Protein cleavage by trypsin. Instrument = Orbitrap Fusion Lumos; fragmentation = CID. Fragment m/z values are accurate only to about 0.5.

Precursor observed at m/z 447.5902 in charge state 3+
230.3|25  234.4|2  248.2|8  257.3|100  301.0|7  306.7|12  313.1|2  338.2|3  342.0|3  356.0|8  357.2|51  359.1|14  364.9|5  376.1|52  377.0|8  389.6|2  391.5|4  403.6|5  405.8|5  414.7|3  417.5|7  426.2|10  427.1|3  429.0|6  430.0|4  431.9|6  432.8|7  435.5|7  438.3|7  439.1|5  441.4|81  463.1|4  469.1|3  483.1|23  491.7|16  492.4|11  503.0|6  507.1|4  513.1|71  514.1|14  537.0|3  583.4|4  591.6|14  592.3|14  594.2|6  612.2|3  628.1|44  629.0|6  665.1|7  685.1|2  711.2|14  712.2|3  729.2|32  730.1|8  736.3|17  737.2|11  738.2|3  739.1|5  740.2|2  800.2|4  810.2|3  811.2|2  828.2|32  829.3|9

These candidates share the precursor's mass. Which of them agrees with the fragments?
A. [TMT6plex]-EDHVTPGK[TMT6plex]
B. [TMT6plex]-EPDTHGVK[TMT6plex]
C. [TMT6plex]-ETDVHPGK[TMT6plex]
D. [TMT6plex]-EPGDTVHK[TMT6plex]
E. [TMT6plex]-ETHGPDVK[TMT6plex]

D = [TMT6plex]-EPGDTVHK[TMT6plex]. b and y ion matches: 8 for A, 4 for B, 7 for C, 13 for D and 5 for E.

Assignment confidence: confident
Interpreted peaks: 257.3 y2++ or b3++ | 306.7 y3++ | 357.2 y4++ | 359.1 b1+ or y1-NH3+ | 376.1 y1+ | 377.0 y1+ iso1 | 441.4 p-H2O+++ | 491.7 y7++ | 513.1 y2+ or b3+ | 594.2 y3-H2O+ | 612.2 y3+ | 628.1 b4+ | 629.0 b4+ iso1 | 711.2 b5-H2O+ | 712.2 b5-H2O+ iso1 | 729.2 b5+ | 730.1 b5+ iso1 | 828.2 b6+ or y5+